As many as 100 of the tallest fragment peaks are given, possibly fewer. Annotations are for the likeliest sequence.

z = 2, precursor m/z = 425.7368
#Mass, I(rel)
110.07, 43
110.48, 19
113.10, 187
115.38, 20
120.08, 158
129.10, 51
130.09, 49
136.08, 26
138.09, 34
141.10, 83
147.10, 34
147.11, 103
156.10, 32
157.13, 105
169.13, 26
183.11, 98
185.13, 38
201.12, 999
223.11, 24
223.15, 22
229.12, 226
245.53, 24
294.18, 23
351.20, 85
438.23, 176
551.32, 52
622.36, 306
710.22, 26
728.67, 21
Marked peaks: imm F = 120.08, y1-H2O = 129.10, y1-NH3 = 130.09, y1 = 147.11, internal-LA-CO = 157.13, internal-LA = 185.13, a2 = 201.12, b2 = 229.12, y2 = 294.18, y3 = 351.20, y4 = 438.23, y5 = 551.32, y6 = 622.36
Peptide call: DLALSGFK (prob. 99%)
Elemental formula: C39H63N9O12
Calculated mass: 849.4596 Da
Precursor error: -0.7 ppm
Protein: NEDD8-activating enzyme E1 catalytic subunit (Os01g0271500, A0A0P0V127)
Residues the ladder does not order: D1-L2

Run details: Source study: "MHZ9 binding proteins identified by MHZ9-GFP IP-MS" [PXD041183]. The sample was sourced from Oryza sativa. Experimental condition: material: etiolated seedlings; treatment: ethylene; dose: 10 μL/L; time: 8 h ethylene, 2-day-old seedlings; extract: GFP-Trap immunoprecipitation. Protein digestion was performed with trypsin. The spectra were recorded on Q Exactive.